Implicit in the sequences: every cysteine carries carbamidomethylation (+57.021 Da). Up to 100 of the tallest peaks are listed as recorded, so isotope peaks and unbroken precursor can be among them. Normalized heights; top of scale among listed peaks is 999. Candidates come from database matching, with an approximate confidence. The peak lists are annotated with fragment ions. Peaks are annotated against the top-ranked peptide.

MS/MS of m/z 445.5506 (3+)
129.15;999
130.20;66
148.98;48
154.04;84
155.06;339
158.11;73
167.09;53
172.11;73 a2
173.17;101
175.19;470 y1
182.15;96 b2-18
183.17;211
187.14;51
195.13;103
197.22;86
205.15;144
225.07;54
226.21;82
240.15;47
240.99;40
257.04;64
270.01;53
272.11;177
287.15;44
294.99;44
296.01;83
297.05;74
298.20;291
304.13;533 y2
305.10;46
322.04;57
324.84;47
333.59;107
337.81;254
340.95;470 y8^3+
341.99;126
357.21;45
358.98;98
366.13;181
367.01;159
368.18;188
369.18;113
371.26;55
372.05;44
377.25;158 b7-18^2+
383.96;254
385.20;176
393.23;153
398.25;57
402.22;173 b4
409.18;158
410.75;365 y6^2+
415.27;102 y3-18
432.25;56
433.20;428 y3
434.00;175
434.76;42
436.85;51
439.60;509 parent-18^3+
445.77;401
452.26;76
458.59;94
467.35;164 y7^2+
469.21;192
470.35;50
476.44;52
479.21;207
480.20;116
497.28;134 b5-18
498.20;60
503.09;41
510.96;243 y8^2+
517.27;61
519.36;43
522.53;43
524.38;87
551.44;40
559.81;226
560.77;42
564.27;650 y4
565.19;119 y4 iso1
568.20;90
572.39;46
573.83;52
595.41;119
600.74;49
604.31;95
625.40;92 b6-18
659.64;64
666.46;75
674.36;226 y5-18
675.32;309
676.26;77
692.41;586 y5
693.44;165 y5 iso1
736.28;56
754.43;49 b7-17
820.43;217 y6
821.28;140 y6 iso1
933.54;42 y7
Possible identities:
1. QADSIKQMEER - 99%
Modifications: none; Chemical formula: C53H91N17O21S; Calculated mass: 1333.6296 Da; Error: +0.3 ppm; Bond coverage: 8 of 10; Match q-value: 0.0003

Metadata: The sample material stems from Methylorubrum extorquens PA1. Proteins were digested with trypsin. Fragmentation by HCD; spectra measured on Orbitrap Fusion. Expect fragment mass errors of up to 0.5 m/z.